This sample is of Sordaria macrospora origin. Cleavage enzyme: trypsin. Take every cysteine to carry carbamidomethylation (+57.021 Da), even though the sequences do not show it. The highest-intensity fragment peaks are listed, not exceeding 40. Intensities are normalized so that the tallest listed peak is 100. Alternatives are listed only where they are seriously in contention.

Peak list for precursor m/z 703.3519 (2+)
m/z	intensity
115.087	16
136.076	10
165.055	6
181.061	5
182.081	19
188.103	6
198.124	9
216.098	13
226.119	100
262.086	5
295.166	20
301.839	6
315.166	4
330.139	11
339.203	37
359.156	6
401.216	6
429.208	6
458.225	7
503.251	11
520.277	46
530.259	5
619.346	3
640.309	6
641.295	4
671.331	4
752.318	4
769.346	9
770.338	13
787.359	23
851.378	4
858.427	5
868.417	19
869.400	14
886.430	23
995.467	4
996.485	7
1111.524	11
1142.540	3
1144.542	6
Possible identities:
1) NTGGVTGAEVPQLY, 99%
Modified residues: none
Intensity explained: 83%
Cleavages seen: 8 of 13
Source protein: Beta-glucosidase cel3A (SMACR_05638, A0A8S8ZIP8)
Location: 645-658
Neutral mass: 1404.689 Da
Peptide ends: one end was not made by the enzyme
Residues the ladder does not order: N1-T2, G7-E9, P11-Q12
Assignments: {"y1 +Y": 182.081, "y2 +L": 295.166, "y4 +PQ": 520.277, "y5 +V": 619.346, "b2 +NT": 216.098, "b4 +GG": 330.139, "b5 +V": 429.208, "b6 +T": 530.259, "b9 +GAE": 787.359, "b10 +V": 886.430, "y4-NH3": 503.251, "b8-H2O": 640.309, "b8-NH3": 641.295, "b9-H2O": 769.346, "b9-NH3": 770.338, "b10-H2O": 868.417, "b10-NH3": 869.400, "a2": 188.103, "a5": 401.216, "a10": 858.427, "int PQ-CO": 198.124, "int PQ": 226.119, "int TGGV": 315.166, "int PQL": 339.203, "int TGAE": 359.156, "Imm-Y": 136.076}